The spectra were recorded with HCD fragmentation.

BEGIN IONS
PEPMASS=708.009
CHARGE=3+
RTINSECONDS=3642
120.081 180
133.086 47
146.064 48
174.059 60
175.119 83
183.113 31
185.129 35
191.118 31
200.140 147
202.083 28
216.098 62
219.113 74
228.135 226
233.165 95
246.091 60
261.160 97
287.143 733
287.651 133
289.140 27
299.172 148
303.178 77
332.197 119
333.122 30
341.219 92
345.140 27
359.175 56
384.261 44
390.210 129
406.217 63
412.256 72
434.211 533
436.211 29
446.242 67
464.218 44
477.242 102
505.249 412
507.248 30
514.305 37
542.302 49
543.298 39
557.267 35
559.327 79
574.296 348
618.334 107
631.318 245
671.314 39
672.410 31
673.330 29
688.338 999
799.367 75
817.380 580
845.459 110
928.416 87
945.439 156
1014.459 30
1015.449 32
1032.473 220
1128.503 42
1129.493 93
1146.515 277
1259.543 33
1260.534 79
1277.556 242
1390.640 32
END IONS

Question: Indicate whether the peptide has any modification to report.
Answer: Yes, specifically acetylation on the N-terminus.

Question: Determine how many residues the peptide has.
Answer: The peptide has 19 residues.

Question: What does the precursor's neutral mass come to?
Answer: 2121.005 Da. Working: subtract the proton mass 1.00728 from the m/z, then multiply by 3.

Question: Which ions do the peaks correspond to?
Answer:
imm(F)	120.081
a1	146.064
b1	174.059
y1	175.119
int. AL	185.129
int. FA-CO	191.118
int. LN-CO	200.140
int. NS	202.083
int. SQ	216.098
int. FA	219.113
int. LN	228.135
int. LF-CO	233.165
int. MN	246.091
int. LF	261.160
b2	287.143
y5++	287.651
int. ALN	299.172
y2	303.178
int. LFA	332.197
int. MNS	333.122
int. LNI	341.219
int. SQE	345.140
int. NIM	359.175
y3	390.210
a3	406.217
int. ALNI	412.256
b3	434.211
int. FALN	446.242
y9-H2O++	464.218
y4	477.242
b4	505.249
y5-NH3	557.267
y5	574.296
b5	618.334
y6	631.318
y7-NH3	671.314
y7	688.338
y8-H2O	799.367
y8	817.380
b7	845.459
y9-NH3	928.416
y9	945.439
y10-H2O	1014.459
y10-NH3	1015.449
y10	1032.473
y11-H2O	1128.503
y11-NH3	1129.493
y11	1146.515
y12-H2O	1259.543
y12-NH3	1260.534
y12	1277.556
y13	1390.640

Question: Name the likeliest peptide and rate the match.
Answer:
* [+42.0106]-MLFALNIMNSQEGGPSSQR (secure)

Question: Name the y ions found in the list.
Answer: y1, y2, y3, y4, y5, y6, y7, y8, y9, y10, y11, y12 and y13.

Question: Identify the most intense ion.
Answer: The peak at m/z 688.338 is assigned to y7, which represents the last 7 residues (GGPSSQR), charge 1+.

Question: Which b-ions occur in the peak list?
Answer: b1, b2, b3, b4, b5 and b7.

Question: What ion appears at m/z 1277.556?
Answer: m/z 1277.556 represents y12, namely the last 12 residues (MNSQEGGPSSQR), charge 1+.